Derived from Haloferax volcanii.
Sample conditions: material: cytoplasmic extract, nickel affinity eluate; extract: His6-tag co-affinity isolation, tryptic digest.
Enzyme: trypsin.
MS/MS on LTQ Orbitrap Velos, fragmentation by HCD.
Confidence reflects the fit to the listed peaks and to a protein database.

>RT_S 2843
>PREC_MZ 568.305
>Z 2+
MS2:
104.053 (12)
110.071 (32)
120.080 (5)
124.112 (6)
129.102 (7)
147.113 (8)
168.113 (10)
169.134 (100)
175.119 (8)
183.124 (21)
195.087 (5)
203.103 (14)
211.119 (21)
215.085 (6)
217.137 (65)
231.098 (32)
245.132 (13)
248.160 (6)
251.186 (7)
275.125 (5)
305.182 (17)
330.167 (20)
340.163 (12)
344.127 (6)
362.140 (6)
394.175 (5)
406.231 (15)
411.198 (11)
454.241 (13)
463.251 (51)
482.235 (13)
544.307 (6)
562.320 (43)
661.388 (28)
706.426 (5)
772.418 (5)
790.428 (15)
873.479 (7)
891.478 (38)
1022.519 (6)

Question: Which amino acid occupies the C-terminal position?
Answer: The residue is lysine (K).

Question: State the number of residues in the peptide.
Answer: Its length is 11 residues.

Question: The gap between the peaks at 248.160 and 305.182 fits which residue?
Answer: Spacing 57.022 -> glycine (G), residue mass 57.021.

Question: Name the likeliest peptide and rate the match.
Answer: LMTEVVGTGTK (very strong, 99%)

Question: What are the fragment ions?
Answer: 104.053 (Imm-M) | 129.102 (y1-H2O) | 147.113 (y1) | 203.103 (int TE-CO) | 217.137 (a2) | 231.098 (int TE) | 245.132 (b2) | 248.160 (y2) | 305.182 (y3) | 330.167 (int TEV) | 344.127 (int MTE-H2O) | 362.140 (int MTE) | 406.231 (y4) | 463.251 (y5) | 544.307 (y6-H2O) | 562.320 (y6) | 661.388 (y7) | 772.418 (y8-H2O) | 790.428 (y8) | 891.478 (y9) | 1022.519 (y10)

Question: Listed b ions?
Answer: b2.

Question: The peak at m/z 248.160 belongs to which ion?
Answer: The peak at m/z 248.160 comes from y2, that is, the last 2 residues (TK), charge 1+.

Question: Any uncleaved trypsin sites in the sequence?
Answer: No, none.